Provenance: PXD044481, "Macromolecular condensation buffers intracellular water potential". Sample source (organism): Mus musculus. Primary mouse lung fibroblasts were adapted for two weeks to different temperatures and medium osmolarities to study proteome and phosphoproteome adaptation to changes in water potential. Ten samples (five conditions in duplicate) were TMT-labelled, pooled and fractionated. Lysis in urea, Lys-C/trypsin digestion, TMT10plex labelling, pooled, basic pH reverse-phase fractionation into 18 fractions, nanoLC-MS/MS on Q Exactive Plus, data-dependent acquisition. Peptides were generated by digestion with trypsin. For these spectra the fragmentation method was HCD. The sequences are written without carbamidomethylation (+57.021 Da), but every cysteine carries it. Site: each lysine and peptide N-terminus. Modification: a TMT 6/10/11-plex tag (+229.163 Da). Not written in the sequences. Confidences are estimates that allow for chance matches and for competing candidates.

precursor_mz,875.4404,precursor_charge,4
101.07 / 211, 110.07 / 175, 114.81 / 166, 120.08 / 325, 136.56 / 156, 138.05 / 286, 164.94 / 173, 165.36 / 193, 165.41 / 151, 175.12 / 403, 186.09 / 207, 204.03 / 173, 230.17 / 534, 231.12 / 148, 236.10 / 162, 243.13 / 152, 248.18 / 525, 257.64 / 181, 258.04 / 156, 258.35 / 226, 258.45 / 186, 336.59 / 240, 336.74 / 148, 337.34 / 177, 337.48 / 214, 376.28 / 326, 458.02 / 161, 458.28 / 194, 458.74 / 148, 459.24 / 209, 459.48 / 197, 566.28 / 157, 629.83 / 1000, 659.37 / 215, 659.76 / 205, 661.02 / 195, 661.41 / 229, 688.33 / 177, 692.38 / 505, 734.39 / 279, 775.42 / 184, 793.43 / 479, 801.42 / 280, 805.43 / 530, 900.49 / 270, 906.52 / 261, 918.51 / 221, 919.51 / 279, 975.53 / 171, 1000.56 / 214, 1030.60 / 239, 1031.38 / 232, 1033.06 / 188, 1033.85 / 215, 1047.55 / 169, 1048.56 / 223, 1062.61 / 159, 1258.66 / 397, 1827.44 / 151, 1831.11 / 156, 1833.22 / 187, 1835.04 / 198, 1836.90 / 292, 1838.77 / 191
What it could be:
#1 FTVDTISAGQGDVMVFVEDPEGNKEEAR | 60%
#2 another sequence or form | 40%
Annotation:
101.07 → immonium Q
120.08 → immonium F
175.12 → y1
230.17 → intact tag
629.83 → y9^2
692.38 → b4
775.42 → b5-H2O
793.43 → b5
906.52 → b6
1258.66 → y9
Likely also present: DELFALEQSCAQVVLQAANER/3 at m/z 874.11, with y6 688.33, b4 734.39, y7 801.42, b5 805.43, y8 900.49, b6 918.51, b7 1047.55